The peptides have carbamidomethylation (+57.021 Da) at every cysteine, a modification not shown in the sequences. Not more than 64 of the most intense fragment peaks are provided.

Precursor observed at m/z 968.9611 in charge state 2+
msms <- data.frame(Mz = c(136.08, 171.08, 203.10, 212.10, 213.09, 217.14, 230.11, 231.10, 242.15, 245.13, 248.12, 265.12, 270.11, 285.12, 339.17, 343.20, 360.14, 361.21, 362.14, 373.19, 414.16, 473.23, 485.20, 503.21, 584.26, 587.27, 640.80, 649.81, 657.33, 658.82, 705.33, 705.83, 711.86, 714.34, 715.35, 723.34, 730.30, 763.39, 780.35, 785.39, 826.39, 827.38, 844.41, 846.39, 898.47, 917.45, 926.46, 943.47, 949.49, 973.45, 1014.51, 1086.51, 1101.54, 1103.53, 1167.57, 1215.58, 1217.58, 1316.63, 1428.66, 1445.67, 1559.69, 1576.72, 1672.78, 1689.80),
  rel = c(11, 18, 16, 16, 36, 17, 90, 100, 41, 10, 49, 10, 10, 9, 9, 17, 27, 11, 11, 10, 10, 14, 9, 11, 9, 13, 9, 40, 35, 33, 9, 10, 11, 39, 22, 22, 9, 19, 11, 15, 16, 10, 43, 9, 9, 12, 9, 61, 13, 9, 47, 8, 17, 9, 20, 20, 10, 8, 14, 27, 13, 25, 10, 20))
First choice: TEELNKEVASNTEMIQT
Confidence: near certain, 99%
Modifications: none | Formula: C79H133N21O33S | Calculated monoisotopic mass: 1935.9095 Da | Cleavages seen: 13 of 16 | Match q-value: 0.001 | From protein: Keratin, type I cytoskeletal 15 (KRT15, P19012) | Protein's organism: Homo sapiens | Peptide ends: one end was not made by the enzyme
Peak annotations: y(2) 248.12, y(3) 361.21, b(2) 231.10, b(3) 360.14, b(4) 473.23, b(5) 587.27, b(7) 844.41, b(8) 943.47, b(9) 1014.51, b(10) 1101.54, b(11) 1215.58, b(12) 1316.63, b(12)++ 658.82, b(13) 1445.67, b(13)++ 723.34, b(14) 1576.72, b(15) 1689.80, y(2)-H2O 230.11, y(3)-H2O 343.20, b(2)-H2O 213.09, b(7)-H2O 826.39, b(7)-NH3 827.38, b(12)-H2O++ 649.81, b(13)-H2O++ 714.34, b(14)-NH3 1559.69, b(14)-NH3++ 780.35, b(15)-NH3 1672.78, a(2) 203.10, int. MI-CO 217.14, int. IQ 242.15, int. MI 245.13, int. TEM 362.14, int. MIQ 373.19

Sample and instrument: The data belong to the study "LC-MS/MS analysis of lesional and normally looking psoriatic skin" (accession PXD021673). The sample is from Homo sapiens. Enzymatic digestion was performed using trypsin. Spectra were recorded on Q Exactive using HCD fragmentation.